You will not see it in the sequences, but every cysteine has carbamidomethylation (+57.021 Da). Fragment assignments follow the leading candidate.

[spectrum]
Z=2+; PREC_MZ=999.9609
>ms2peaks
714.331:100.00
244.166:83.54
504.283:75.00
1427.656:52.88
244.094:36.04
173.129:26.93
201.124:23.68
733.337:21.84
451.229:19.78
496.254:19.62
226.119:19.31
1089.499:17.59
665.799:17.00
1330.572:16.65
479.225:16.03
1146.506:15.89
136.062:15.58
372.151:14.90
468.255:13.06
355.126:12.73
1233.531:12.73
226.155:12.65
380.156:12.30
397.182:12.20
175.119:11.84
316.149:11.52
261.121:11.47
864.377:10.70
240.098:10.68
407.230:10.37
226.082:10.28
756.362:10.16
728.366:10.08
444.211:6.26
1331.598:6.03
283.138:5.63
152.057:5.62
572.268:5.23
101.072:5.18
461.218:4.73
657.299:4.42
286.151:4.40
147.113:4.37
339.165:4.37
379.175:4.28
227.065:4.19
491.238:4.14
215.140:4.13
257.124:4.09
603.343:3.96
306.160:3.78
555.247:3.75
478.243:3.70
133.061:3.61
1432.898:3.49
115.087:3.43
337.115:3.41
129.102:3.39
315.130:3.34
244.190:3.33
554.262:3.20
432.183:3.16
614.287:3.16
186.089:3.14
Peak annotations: imm(Q) 101.07, a2 173.13, y1 175.12, b2 201.12, internal GPQ 283.14, y2 306.16, b3 316.15, internal PPSG 339.17, internal DQQ 372.15, b4 444.21, internal QQPP 451.23, y4 491.24, b5-H2O 554.26, b5-NH3 555.25, b5 572.27, y13-NH3²⁺ 657.30, y13²⁺ 665.80, y14²⁺ 714.33, y7 733.34, y8 864.38, y10 1089.50, y11 1146.51, y12 1233.53, y14 1427.66
Peptide candidates:
- SIDQQPPSGPQMGGQGQMR 0.99
Elemental formula: C80H131N27O29S2
Mass error: +1.3 ppm
Taxon: Neurospora crassa
Termini: one end was not made by the enzyme
Order taken from the database: S1-I2, P10-Q11, G13-Q15, G16-Q17

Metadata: Sample species: Neurospora crassa. Sample conditions: strain: FGSC 2489; genotype: wild type; medium: Vogel's salts, pre-grown on 2% sucrose; treatment: cellobiose; dose: 0.5%; time: 2 minute. Enzyme used for proteolysis: trypsin. Data were collected on Q Exactive.